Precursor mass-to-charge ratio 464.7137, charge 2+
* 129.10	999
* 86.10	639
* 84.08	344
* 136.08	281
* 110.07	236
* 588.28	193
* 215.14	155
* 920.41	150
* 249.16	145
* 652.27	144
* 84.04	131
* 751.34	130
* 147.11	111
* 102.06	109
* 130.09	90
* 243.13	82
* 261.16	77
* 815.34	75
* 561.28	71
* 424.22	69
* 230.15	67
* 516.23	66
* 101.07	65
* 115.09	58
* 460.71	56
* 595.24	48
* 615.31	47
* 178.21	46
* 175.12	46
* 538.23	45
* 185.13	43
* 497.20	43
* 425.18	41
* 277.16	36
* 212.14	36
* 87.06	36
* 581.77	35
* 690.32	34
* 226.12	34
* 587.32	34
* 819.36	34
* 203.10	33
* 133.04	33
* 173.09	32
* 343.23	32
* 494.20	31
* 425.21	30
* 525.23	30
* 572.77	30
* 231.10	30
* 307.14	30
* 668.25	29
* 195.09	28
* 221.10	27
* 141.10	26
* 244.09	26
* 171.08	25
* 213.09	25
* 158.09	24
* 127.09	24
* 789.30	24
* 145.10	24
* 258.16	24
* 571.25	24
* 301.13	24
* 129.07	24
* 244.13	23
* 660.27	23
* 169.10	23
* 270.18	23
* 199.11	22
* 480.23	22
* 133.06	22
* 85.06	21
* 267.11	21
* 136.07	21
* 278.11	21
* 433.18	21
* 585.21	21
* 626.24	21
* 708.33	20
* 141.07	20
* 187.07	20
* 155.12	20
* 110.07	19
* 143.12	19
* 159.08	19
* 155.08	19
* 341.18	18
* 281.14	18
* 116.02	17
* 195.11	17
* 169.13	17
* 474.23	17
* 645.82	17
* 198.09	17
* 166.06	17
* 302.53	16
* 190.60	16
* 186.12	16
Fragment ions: [(175.12, "y1 +R"), (538.23, "y4 +SEM[Oxidation]"), (652.27, "y5 +N"), (815.34, "y6 +Y"), (277.16, "b2 +IY"), (158.09, "y1-NH3"), (258.16, "y2-CH4SO"), (433.18, "y3-H2O"), (474.23, "y4-CH4SO"), (588.28, "y5-CH4SO"), (751.34, "y6-CH4SO"), (249.16, "a2"), (84.04, "imm(E-H2O)"), (86.10, "imm(L/I)"), (87.06, "imm(N)"), (102.06, "imm(E)"), (136.08, "imm(Y)")]
Likeliest peptide: IYNSEM[Oxidation]R, probability 0.99
Formula: C38H61N11O14S | Precursor mass error: +0.9 ppm | Share of listed intensity explained: 32% | Neutral mass: 927.413 Da | Residues the ladder does not order: S4-M6

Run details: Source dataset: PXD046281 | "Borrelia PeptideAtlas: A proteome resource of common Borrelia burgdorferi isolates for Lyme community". Source organism: Borreliella burgdorferi. Sample conditions: run type: fraction series; strain: B31-5A4; extract: total proteome, high pH reversed-phase fractionation; fraction: fraction 8.